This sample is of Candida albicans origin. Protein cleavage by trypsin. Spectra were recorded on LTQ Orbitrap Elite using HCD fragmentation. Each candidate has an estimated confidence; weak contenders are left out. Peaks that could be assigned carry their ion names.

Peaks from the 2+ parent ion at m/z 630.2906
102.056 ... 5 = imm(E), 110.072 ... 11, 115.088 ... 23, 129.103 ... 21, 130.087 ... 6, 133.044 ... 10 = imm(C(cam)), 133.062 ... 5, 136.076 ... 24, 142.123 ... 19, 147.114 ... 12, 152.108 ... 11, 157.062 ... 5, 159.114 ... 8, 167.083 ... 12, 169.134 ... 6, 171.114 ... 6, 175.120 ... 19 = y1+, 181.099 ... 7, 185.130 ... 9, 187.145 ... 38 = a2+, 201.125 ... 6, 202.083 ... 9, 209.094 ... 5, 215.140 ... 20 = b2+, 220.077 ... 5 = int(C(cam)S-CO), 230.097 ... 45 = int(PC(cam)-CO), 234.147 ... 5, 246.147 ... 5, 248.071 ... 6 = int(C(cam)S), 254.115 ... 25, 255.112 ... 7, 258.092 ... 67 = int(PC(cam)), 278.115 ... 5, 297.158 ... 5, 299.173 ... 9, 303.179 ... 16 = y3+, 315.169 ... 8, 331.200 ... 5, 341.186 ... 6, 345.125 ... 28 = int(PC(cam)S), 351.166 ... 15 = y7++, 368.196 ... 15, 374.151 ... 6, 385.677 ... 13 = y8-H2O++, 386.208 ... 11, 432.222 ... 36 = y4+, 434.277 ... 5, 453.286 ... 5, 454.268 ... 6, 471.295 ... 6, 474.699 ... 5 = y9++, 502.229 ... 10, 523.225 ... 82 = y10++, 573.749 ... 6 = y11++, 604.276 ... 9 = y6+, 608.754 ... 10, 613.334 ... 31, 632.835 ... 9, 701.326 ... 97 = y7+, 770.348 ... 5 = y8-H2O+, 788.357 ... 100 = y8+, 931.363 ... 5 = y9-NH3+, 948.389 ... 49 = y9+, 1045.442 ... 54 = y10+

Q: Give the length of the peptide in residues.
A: 12 amino acid residues.

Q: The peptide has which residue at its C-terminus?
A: Arginine, i.e. R.

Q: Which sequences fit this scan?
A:
1. LTPC(cam)SPGDEGAR (very strong, 99%)

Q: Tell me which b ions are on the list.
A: b2.

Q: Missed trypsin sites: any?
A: Zero.

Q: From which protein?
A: Vacuolar protein sorting-associated protein 4 (VPS4, Q5AG40), residues 375 to 386.

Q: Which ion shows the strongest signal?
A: The ion observed at m/z 788.357 is y8+. It represents the last 8 residues (SPGDEGAR), charge 1+.